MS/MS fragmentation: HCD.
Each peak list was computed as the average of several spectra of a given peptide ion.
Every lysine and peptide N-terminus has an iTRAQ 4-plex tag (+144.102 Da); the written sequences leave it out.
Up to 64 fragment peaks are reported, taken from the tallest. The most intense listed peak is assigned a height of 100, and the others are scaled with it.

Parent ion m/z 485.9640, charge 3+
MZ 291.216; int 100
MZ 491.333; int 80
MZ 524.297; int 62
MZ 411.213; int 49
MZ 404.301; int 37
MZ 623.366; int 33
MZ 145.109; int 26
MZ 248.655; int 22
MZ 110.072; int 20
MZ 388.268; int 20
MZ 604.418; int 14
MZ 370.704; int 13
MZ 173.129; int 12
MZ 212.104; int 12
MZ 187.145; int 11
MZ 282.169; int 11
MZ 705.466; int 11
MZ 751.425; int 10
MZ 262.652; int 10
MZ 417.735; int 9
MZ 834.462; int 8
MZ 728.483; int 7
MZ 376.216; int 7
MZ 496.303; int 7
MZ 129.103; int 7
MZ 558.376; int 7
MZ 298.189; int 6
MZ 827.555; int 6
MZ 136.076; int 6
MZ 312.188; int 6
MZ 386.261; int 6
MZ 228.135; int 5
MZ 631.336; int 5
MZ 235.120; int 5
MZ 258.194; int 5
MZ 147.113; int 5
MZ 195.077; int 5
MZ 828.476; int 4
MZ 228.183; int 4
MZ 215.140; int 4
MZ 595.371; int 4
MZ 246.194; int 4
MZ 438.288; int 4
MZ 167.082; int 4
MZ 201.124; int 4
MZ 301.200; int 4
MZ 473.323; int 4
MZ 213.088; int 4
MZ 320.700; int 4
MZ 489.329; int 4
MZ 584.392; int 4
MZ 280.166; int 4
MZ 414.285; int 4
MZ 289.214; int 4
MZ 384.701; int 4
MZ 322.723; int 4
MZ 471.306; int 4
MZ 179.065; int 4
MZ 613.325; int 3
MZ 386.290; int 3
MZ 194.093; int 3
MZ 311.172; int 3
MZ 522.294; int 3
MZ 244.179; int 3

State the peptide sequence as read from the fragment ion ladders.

At charge 3+, a precursor m/z of 485.9640 gives a neutral mass of 1454.870 Da.

y ladder, starting at 19.018 for water plus a proton, read from the C-terminus:
y1 291.216: +272.198 = K(+144.10)
y2 404.301: +113.085 = L/I
y3 491.333: +87.032 = S
y4 604.418: +113.085 = L/I
y5 705.466: +101.048 = T
Final y -> MH+: 750.41 = residues not identified by this step

b series, read from the N-terminus, starting from a proton (1.007):
b1 282.169: +281.162 = H with the terminal +144.10
b2 411.213: +129.044 = E
b3 524.297: +113.084 = L/I
b4 623.366: +99.069 = V
b5 751.425: +128.059 = Q

The matched peptide reads HEIVQTLSLK and has a calculated mass of 1454.870 Da. Telling L from I takes more than these masses.

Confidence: 99%
Peak annotations:
ion	m/z
immonium H	110.072
tag ion	145.109
int. LS-28	173.129
int. TL-28	187.145
int. LS	201.124
int. TL	215.140
int. VQ	228.135
b3^2+	262.652
b1	282.169
y1	291.216
b4^2+	312.188
b5^2+	376.216
y2-18	386.290
y2	404.301
b2	411.213
b6-18^2+	417.735
y3-18	473.323
y3	491.333
a3	496.303
b3	524.297
a4	595.371
y4	604.418
b4	623.366
y5	705.466
b5	751.425
b6-18	834.462